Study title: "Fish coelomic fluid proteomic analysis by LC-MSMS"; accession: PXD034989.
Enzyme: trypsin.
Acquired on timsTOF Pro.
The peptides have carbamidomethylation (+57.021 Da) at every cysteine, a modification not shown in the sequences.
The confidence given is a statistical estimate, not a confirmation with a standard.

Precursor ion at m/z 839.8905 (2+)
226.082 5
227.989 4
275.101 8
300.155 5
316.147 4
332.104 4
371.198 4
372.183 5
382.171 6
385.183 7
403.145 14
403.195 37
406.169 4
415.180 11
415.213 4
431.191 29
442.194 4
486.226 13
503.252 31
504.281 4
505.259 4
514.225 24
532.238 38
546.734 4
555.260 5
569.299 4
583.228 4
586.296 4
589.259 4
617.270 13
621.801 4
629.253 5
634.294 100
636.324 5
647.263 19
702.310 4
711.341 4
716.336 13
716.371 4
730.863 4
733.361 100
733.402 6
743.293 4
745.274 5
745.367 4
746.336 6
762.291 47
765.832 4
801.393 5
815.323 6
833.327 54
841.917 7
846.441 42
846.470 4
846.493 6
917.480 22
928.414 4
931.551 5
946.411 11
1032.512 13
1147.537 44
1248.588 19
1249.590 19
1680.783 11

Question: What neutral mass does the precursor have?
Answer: The neutral mass is 1677.766 Da, from (m/z − 1.00728) × 2.

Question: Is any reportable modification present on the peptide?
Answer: Yes, record cyclisation to pyroglutamate on the N-terminus.

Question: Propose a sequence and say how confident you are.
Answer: (pyro)-QYGVTDDAIVMNQNK
Confidence: secure

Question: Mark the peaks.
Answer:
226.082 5 ?
227.989 4 ?
275.101 8 b2
300.155 5 int(DAI)
316.147 4 int(VTD)
332.104 4 ?
371.198 4 ?
372.183 5 y3-NH3
382.171 6 ?
385.183 7 ?
403.145 14 int(TDDA)
403.195 37 a4
406.169 4 ?
415.180 11 int(DDAI)
415.213 4 y7-NH3++
431.191 29 b4
442.194 4 ?
486.226 13 y4-NH3
503.252 31 y4
504.281 4 ?
505.259 4 ?
514.225 24 b5-H2O
532.238 38 b5
546.734 4 ?
555.260 5 ?
569.299 4 ?
583.228 4 ?
586.296 4 ?
589.259 4 ?
617.270 13 y5-NH3
621.801 4 ?
629.253 5 b6-H2O
634.294 100 y5
636.324 5 ?
647.263 19 b6
702.310 4 ?
711.341 4 ?
716.336 13 y6-NH3
716.371 4 ?
730.863 4 ?
733.361 100 y6
733.402 6 ?
743.293 4 ?
745.274 5 ?
745.367 4 ?
746.336 6 ?
762.291 47 b7
765.832 4 ?
801.393 5 ?
815.323 6 b8-H2O
833.327 54 b8
841.917 7 ?
846.441 42 y7
846.470 4 ?
846.493 6 ?
917.480 22 y8
928.414 4 ?
931.551 5 ?
946.411 11 b9
1032.512 13 y9
1147.537 44 y10
1248.588 19 y11
1249.590 19 y11 M+1
1680.783 11 ?

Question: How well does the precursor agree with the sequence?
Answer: Calculation gives m/z 839.8907, hence an error of -0.2 ppm.